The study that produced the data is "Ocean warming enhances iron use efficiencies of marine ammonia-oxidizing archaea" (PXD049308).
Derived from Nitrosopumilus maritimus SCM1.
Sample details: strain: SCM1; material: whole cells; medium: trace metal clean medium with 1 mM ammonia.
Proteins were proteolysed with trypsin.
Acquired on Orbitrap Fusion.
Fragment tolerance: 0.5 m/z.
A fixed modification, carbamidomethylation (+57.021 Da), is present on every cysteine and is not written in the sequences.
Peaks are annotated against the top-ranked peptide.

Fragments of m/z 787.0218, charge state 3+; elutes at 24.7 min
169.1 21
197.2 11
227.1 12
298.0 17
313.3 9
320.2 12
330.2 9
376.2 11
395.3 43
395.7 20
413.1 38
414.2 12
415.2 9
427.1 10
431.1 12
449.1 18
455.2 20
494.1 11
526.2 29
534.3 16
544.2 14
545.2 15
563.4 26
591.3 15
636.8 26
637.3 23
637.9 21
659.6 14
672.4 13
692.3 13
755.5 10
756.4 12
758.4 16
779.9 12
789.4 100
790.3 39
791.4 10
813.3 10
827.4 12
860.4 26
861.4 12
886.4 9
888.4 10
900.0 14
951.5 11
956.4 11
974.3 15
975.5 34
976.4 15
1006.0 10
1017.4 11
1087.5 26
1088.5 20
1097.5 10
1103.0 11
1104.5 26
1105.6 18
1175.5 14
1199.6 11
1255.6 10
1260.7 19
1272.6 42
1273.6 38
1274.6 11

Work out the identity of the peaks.
  789.4 y7
  395.3 y7++
  1272.6 y12
  790.3 y7 isotope
  1273.6 y12 isotope
  975.5 y9
  1087.5 b10
  860.4 y8
  1104.5 y10
  636.8 y12++
  563.4 y5
  1088.5 b10 isotope
  1105.6 y10 isotope
  758.4 b7
  976.4 y9 isotope
  1175.5 y11
  672.4 y13++
  692.3 y6
  861.4 y8 isotope
  320.2 b3
  1255.6 b12

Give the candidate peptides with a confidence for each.
FDGELPVEEAPAEDAPESAEEK - 0.99

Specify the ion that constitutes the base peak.
m/z 789.4: y7, the last 7 residues (PESAEEK), charge 1+.

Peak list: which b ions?
b3, b7, b10 and b12.

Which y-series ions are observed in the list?
y5, y6, y7, y8, y9, y10, y11, y12 and y13.